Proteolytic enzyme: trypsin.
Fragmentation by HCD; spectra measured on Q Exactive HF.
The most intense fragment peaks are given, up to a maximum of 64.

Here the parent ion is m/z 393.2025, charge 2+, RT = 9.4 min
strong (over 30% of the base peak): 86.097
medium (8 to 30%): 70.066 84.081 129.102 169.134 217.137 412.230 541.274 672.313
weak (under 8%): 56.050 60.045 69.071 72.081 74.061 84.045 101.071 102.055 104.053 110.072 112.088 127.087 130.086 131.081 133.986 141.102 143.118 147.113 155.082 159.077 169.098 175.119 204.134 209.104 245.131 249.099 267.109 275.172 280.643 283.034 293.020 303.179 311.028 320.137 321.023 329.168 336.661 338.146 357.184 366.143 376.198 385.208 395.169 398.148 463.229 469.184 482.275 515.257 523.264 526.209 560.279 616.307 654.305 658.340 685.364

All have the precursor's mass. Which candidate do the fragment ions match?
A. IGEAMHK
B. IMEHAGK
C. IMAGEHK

B, that is, IMEHAGK. The b and y ion matches total 3 for A, 8 for B and 5 for C.

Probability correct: 99%
Fragment annotation: 86.097 = imm(L/I); 672.313 = y_6+; 217.137 = a_2+; 541.274 = y_5+; 84.081 = imm(K-NH3); 129.102 = y_1-H2O+; 412.230 = y_4+; 275.172 = y_3+; 110.072 = imm(H); 523.264 = y_5-H2O+; 147.113 = y_1+; 398.148 = internal MEH; 336.661 = y_6++; 469.184 = internal MEHA; 267.109 = internal EH; 245.131 = b_2+; 338.146 = internal EHA; 104.053 = imm(M); 84.045 = imm(E-H2O); 209.104 = internal HA; 204.134 = y_2+; 130.086 = y_1-NH3+; 102.055 = imm(E); 654.305 = y_6-H2O+; 249.099 = internal EH-H2O; 395.169 = internal EHAG; 320.137 = internal EHA-H2O